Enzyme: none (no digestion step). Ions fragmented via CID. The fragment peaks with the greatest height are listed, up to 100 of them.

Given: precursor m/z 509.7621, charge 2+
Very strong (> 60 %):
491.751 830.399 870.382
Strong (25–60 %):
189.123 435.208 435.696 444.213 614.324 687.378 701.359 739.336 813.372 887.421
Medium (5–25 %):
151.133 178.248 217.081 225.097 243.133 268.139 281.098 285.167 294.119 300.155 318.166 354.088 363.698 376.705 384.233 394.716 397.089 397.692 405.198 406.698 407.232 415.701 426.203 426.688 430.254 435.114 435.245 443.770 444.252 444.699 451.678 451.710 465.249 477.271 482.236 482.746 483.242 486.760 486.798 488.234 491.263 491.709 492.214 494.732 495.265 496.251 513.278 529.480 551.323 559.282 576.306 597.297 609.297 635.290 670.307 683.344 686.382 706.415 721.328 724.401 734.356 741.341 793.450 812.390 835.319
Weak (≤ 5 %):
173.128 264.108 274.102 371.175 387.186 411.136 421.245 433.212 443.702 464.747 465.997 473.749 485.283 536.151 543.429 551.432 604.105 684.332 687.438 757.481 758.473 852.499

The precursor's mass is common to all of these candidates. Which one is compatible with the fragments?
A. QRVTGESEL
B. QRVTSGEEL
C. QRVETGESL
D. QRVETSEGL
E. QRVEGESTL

D (QRVETSEGL).

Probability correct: 99%
Labelled peaks:
189.123  y2
217.081  internal SE
268.139  b2-NH3
274.102  internal SEG
285.167  b2
300.155  y3-H2O
318.166  y3
384.233  b3
387.186  y4-H2O
405.198  y4
406.698  b7-H2O 2+
415.701  b7 2+
435.208  b8-H2O 2+
444.213  b8 2+
485.283  a4
488.234  y5-H2O
495.265  b4-H2O
496.251  b4-NH3
513.278  b4
597.297  b5-NH3
614.324  b5
635.290  y6
683.344  b6-H2O
684.332  b6-NH3
701.359  b6
734.356  y7
812.390  b7-H2O
813.372  b7-NH3
830.399  b7
887.421  b8